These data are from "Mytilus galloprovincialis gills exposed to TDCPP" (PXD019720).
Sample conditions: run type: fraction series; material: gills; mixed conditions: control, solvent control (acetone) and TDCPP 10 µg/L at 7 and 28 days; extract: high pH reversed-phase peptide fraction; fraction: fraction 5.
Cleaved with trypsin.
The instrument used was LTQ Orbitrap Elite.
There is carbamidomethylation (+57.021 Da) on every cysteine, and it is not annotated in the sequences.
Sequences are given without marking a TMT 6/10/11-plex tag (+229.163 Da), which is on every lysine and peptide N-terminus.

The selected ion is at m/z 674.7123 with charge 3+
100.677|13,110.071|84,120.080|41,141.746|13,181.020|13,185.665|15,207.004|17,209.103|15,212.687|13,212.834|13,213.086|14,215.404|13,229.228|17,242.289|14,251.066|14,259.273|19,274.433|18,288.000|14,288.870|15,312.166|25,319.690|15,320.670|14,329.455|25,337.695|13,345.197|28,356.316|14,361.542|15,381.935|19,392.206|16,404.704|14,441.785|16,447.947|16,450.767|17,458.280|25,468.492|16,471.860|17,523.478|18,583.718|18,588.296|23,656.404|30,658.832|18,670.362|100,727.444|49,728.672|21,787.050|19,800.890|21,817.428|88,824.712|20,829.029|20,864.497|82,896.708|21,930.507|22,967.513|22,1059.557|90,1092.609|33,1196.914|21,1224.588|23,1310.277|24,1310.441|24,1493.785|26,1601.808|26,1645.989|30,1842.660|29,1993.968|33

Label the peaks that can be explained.
656.40: y6 | 727.44: y7 +A | 864.50: y8 +H | 1092.61: y10 +EV | 345.20: b1 +D | 458.28: b2 +L | 670.36: b4 +PD | 817.43: b5 +F | 930.51: b6 +I | 1059.56: b7 +E | 312.17: y3-NH3 | 209.10: internal HA | 213.09: internal PD | 110.07: immonium H | 120.08: immonium F

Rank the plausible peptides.
DLPDFIEVHAITLPGR
Probability correct: 99%

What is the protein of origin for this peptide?
S-acyl fatty acid synthase thioesterase, medium chain (MGAL_10B001343, A0A8B6EKM9), residues 38 to 53.

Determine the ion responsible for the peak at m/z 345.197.
m/z 345.197 is assigned as b1, that is, the first residue (D), charge 1+.

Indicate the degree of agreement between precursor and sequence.
The deviation from the calculated m/z of 674.7122 is +0.1 ppm.

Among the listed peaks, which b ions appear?
b1, b2, b4, b5, b6 and b7.